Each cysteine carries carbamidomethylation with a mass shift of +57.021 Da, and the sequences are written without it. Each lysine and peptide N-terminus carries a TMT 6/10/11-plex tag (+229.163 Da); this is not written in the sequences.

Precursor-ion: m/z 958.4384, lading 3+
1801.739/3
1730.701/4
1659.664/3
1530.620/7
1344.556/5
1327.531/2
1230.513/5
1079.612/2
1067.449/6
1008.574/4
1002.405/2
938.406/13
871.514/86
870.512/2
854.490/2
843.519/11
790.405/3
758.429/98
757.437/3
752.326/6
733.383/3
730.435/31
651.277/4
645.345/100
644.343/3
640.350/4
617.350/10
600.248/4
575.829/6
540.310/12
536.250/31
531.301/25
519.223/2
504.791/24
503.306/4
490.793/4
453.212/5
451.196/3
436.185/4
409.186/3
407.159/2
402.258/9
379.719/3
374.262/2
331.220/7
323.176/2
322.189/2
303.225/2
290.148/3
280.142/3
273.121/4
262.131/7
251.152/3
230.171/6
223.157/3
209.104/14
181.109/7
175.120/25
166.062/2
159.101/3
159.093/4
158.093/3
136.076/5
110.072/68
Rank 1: TAENLLHAAEGENYEWTDM(+15.99)YDR
Match probability: 99%
PTMs: oxidation on M19; Formula: C121[13C]4H182N31[15N]O44S; Precursor error: +4.2 ppm; Backbone bonds with an ion: 17 of 21; Protein: Rubrerythrin (Dhaf_2235, B8FSQ7); Precursor neutral mass: 2872.293 Da; Stretches of unproven order: G11-E12, Y14-E15, W16-D18
Fragment annotation:
mz,ion
110.072,H immonium
136.076,Y immonium
158.093,y1-NH3+
159.093,W immonium
175.120,y1+
181.109,HA-CO internal
209.104,HA internal
223.157,LH-CO internal
230.171,whole tag
251.152,LH internal
273.121,y2-NH3+
280.142,HAA internal
290.148,y2+
303.225,a1+
322.189,LHA internal
331.220,b1+
374.262,a2+
402.258,b2+
407.159,ENY internal
409.186,HAAE internal
436.185,y3-NH3+
453.212,y3+
503.306,a3+
504.791,b7++
531.301,b3+
536.250,y4-CH4SO+
540.310,b8++
575.829,b9++
600.248,y4+
617.350,a4+
640.350,b10++
645.345,b4+
651.277,y5-CH4SO+
730.435,a5+
733.383,b12++
752.326,y6-CH4SO+
758.429,b5+
790.405,b13++
843.519,a6+
854.490,b6-NH3+
871.514,b6+
938.406,y7-CH4SO+
1002.405,y7+
1008.574,b7+
1067.449,y8-CH4SO+
1079.612,b8+
1230.513,y9-CH4SO+
1344.556,y10-CH4SO+
1530.620,y12-CH4SO+
1659.664,y13-CH4SO+
1730.701,y14-CH4SO+
1801.739,y15-CH4SO+

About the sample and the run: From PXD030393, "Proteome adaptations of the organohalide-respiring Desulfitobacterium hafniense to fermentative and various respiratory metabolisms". The sample was sourced from Desulfitobacterium hafniense DCB-2. Experimental condition: strain: DCB-2; material: cells; extract: OFF-Gel peptide fraction; fraction: 01. Peptides were produced with trypsin as the protease. MS instrument: Orbitrap Fusion Lumos | fragmentation: HCD.